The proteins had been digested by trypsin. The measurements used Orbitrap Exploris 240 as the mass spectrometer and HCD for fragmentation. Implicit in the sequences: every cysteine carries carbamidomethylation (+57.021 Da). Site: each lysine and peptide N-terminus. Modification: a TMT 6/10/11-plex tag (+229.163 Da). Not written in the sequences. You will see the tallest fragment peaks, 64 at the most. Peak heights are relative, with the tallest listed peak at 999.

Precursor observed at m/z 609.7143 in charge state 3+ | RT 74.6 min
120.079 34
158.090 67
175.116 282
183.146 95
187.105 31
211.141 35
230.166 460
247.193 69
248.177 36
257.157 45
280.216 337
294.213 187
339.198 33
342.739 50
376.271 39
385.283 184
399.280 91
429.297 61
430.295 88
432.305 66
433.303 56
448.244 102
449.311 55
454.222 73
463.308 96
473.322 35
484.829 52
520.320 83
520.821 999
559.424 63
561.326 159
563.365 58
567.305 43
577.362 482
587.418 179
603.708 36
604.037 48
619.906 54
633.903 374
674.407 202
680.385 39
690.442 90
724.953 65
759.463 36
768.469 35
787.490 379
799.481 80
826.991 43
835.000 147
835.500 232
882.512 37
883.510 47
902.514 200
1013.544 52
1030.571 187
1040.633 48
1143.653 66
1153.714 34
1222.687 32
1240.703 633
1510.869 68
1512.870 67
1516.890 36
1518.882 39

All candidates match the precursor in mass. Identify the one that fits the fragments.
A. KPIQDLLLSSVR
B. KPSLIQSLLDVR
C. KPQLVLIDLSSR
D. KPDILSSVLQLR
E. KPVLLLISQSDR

Answer: A (KPIQDLLLSSVR). Match counts for b and y ions: 20 for A, 7 for B, 8 for C, 6 for D and 6 for E.

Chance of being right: 99%
Identified fragments: 158.090 y1-NH3+, 175.116 y1+, 183.146 int(PI-CO), 187.105 int(SV), 211.141 int(PI), 230.166 tag ion, 257.157 y2-NH3+, 294.213 b1++, 339.198 int(PIQ), 342.739 b2++, 399.280 b3++, 448.244 y4+, 454.222 int(PIQD), 463.308 b4++, 520.821 b5++, 559.424 a1+, 561.326 y5+, 567.305 int(PIQDL), 577.362 b6++, 587.418 b1+, 603.708 parent-H2O+++, 604.037 parent-NH3+++, 633.903 b7++, 674.407 y6+, 680.385 int(PIQDLL), 690.442 b8++, 724.953 b9-H2O++, 768.469 b10-H2O++, 787.490 y7+, 902.514 y8+, 1013.544 y9-NH3+, 1030.571 y9+, 1040.633 b5+, 1143.653 y10+, 1153.714 b6+, 1222.687 y11-H2O+, 1240.703 y11+